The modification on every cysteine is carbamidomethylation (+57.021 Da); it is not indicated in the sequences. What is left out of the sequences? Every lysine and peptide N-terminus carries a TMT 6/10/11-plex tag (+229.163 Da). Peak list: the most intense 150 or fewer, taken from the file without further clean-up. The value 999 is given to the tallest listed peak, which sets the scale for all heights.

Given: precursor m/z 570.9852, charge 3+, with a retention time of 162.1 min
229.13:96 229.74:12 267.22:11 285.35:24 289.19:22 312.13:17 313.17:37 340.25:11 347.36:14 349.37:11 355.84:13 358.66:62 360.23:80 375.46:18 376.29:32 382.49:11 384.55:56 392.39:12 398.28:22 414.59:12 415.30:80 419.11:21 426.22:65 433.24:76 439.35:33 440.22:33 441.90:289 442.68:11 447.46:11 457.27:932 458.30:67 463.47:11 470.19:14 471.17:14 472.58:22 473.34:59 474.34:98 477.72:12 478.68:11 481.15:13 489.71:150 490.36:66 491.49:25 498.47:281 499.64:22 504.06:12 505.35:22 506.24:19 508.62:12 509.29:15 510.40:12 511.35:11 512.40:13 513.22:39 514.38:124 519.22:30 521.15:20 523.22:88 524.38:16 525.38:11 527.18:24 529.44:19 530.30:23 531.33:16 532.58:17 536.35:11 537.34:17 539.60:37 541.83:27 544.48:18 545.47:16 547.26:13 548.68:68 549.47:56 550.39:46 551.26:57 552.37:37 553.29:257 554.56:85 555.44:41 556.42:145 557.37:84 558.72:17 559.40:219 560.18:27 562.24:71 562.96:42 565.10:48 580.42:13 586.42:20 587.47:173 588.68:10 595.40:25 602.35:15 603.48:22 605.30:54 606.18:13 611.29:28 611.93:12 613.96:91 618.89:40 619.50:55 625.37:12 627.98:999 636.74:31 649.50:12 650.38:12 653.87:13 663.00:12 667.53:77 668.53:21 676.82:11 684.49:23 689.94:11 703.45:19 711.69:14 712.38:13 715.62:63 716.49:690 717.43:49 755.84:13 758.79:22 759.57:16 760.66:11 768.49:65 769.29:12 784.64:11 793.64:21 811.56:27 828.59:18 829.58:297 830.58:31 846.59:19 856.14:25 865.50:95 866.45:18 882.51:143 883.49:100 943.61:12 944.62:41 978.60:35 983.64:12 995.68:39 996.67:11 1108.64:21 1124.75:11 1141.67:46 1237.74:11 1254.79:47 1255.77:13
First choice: PFLELDT[Dehydrated]NLPANR
Conf.: fairly high, 85%
PTMs: dehydration on T7; Molecular formula: C75[13C]4H124N19[15N]O22; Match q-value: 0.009; Precursor neutral mass: 1709.934 Da
Labelled peaks: 229.13 y4^2 | 289.19 y2 | 360.23 y3 | 415.30 b5^2 | 439.35 y4-H2O | 441.90 y8^2 | 457.27 y4 | 458.30 y4 iso1 | 474.34 b2 | 498.47 y9^2 | 514.38 b7^2 | 553.29 y5-NH3 | 559.40 a3 | 587.47 b3 | 627.98 b9^2 | 716.49 b4 | 717.43 b4 iso1 | 811.56 b5-H2O | 829.58 b5 | 830.58 b5 iso1 | 865.50 y8-NH3 | 866.45 y8-NH3 iso1 | 882.51 y8 | 883.49 y8 iso1 | 944.62 b6 | 995.68 y9 | 996.67 y9 iso1 | 1141.67 b8 | 1254.79 b9 | 1255.77 b9 iso1

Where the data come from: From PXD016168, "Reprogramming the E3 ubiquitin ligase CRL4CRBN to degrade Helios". The sample is from Homo sapiens. Sample details: run type: fraction series; strain: Jurkat; material: cells; health: T-cell acute lymphoblastic leukemia cell line; time: 4 hours; tmt channels: vehicle (DMSO) x3, ALV1 1 µM, ALV2 1 µM; fraction: 19. The digestion used trypsin. Instrument: Orbitrap Fusion Lumos; fragmentation: CID. Low-resolution MS/MS; allow 0.5 m/z on fragment masses.